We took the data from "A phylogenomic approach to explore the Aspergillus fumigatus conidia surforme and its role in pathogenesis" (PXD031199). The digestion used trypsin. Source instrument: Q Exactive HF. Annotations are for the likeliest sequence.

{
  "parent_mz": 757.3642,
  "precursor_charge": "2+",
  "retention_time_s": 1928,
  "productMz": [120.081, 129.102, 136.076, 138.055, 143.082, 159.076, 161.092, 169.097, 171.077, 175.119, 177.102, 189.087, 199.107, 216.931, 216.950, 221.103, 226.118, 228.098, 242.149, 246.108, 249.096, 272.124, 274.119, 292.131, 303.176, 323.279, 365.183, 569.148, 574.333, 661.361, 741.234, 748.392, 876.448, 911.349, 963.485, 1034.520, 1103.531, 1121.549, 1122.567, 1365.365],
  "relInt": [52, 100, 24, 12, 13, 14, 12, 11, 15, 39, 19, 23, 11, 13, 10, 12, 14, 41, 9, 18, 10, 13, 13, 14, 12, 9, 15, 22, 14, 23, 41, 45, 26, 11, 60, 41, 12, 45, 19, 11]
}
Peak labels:
120.08 immonium F
159.08 internal-TG
161.09 a(2)
171.08 b(2)-H2O
175.12 y(1)
189.09 b(2)
228.10 b(3)-H2O
242.15 internal-LQ
246.11 b(3)
274.12 internal-GFS-H2O
292.13 internal-GFS
303.18 y(2)
574.33 y(5)
661.36 y(6)
748.39 y(7)
876.45 y(8)
963.49 y(9)
1034.52 y(10)
1103.53 y(11)-H2O
1121.55 y(11)
Proposed peptide: STGFSASQSSGTLQR [99%]
PTMs: none
Theoretical neutral mass: 1512.7168 Da
Error: -2.0 ppm
Share of listed intensity explained: 58%
Bonds covered: 11 of 14
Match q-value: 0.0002
Neutral mass: 1512.714 Da
Residues whose order the peaks leave open: S1-T2, G11-L13